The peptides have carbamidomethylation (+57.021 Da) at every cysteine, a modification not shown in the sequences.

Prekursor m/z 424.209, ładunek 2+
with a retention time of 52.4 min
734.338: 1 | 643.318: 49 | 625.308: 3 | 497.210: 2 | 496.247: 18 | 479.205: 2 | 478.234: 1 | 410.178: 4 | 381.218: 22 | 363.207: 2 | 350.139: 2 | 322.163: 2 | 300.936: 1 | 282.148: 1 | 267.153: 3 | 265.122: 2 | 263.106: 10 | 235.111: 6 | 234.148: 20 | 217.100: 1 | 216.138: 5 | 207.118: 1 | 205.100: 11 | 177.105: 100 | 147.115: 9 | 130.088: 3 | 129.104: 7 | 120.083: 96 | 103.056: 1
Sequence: GFFDFSK (confidence 0.99)
Elemental formula: C42H54N8O11
Calculated monoisotopic mass: 846.3912 Da
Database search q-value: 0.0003
Residues the ladder does not order: G1-F2
Explained peaks:
734.338: 1 "unknown" | 643.318: 49 "y5" | 625.308: 3 "y5-H2O" | 497.210: 2 "FDFS internal" | 496.247: 18 "y4" | 479.205: 2 "unknown" | 478.234: 1 "y4-H2O" | 410.178: 4 "FFD internal" | 381.218: 22 "y3" | 363.207: 2 "y3-H2O" | 350.139: 2 "DFS internal" | 322.163: 2 "y5^2" | 300.936: 1 "unknown" | 282.148: 1 "unknown" | 267.153: 3 "unknown" | 265.122: 2 "unknown" | 263.106: 10 "FD internal" | 235.111: 6 "FS internal" | 234.148: 20 "y2" | 217.100: 1 "FS-H2O internal" | 216.138: 5 "y2-H2O" | 207.118: 1 "unknown" | 205.100: 11 "b2" | 177.105: 100 "a2" | 147.115: 9 "y1" | 130.088: 3 "y1-NH3" | 129.104: 7 "y1-H2O" | 120.083: 96 "imm. F" | 103.056: 1 "unknown"

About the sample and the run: Sample conditions: material: bacterial cells; medium: meat simulation medium; time: exponential growth phase. The proteins underwent trypsin digestion. Fragmentation: HCD; instrument: Q Exactive HF-X.